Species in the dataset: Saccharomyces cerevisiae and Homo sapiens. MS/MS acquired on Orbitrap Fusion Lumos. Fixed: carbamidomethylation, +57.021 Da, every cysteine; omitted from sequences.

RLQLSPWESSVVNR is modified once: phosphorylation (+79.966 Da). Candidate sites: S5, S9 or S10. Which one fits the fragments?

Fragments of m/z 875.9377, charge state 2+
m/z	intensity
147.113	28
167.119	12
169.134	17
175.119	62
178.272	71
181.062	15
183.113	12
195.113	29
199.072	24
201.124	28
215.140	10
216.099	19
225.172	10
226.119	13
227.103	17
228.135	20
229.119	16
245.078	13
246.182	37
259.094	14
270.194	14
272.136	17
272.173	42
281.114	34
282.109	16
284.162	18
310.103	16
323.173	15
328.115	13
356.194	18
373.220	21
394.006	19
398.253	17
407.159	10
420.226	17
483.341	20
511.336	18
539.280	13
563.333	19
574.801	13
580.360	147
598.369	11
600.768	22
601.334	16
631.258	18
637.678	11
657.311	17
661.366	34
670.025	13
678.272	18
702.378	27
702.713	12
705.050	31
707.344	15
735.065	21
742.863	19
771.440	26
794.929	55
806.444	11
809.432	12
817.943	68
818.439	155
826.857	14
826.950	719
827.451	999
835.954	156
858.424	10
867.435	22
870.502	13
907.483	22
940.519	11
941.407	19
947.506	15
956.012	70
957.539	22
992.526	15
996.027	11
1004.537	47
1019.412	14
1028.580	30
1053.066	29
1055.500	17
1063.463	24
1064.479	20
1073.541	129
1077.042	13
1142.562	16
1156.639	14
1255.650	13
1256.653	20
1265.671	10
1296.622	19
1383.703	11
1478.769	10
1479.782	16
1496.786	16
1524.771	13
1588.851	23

The modified site is S5, giving RLQLS[Phospho]PWESSVVNR. y6 at 661.366 and y9 at 1073.541 will fit S5 but will not fit S9. The modification must be on S5, not on S10, to fit y6 at 661.366 and y9 at 1073.541.

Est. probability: 0.99
Peaks accounted for: 175.119 -> y1; 661.366 -> y6; 1073.541 -> y9; 270.194 -> b2; 398.253 -> b3; 511.336 -> b4; 272.136 -> y2-NH3; 1142.562 -> y10-H3PO4; 1255.650 -> y11-H3PO4; 1383.703 -> y12-H3PO4; 1496.786 -> y13-H3PO4; 580.360 -> b5-H3PO4; 992.526 -> b8-H3PO4; 1265.671 -> b11-H3PO4; 1478.769 -> b13-H3PO4; 483.341 -> a4; 826.950 -> precursor-H3PO4 2+; 827.451 -> precursor-H3PO4 2+ isotope; 1479.782 -> b13-H3PO4 isotope